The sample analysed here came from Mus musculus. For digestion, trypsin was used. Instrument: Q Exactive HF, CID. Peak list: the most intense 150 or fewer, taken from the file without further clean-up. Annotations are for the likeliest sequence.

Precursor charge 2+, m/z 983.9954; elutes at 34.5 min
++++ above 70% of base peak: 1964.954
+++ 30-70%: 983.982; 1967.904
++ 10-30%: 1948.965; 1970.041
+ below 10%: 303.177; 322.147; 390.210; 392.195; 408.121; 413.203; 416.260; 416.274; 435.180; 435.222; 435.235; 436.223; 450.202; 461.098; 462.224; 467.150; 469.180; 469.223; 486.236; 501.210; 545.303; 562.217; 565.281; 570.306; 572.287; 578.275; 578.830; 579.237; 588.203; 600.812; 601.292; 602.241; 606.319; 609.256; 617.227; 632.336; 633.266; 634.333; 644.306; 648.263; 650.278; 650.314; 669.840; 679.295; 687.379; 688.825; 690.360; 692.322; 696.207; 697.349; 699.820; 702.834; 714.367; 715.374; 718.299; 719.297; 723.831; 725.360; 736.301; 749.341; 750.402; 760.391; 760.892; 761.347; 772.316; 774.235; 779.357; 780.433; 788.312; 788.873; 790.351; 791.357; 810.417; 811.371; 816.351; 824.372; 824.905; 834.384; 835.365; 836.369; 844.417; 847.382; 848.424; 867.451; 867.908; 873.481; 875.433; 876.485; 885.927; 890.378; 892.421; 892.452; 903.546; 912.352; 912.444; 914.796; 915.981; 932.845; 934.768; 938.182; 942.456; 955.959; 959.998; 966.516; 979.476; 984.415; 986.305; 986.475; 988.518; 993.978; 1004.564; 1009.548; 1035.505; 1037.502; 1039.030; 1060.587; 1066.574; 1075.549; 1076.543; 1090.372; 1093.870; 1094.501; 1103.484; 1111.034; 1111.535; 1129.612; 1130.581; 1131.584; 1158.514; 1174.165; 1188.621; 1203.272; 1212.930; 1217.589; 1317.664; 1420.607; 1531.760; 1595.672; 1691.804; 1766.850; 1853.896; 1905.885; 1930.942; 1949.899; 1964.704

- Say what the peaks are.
  303.18 y2 +QR | 416.26 y3 +I | 545.30 y4 +E | 632.34 y5 +S | 760.39 y6 +Q | 873.48 y7 +L | 988.52 y8 +D | 1075.55 y9 +S | 1188.62 y10 +L | 1317.66 y11 +E | 1766.85 y15 | 1853.90 y16 +S | 435.22 b4 | 650.31 b6 +SQ | 779.36 b7 +E | 892.45 b8 +L | 979.48 b9 +S | 1094.50 b10 +D | 486.24 y8-NH3²⁺ | 714.37 y12-H2O²⁺ | 875.43 y15-NH3²⁺ | 761.35 b7-H2O

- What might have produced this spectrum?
  LSFSSQELSDLQSEIQR (0.99)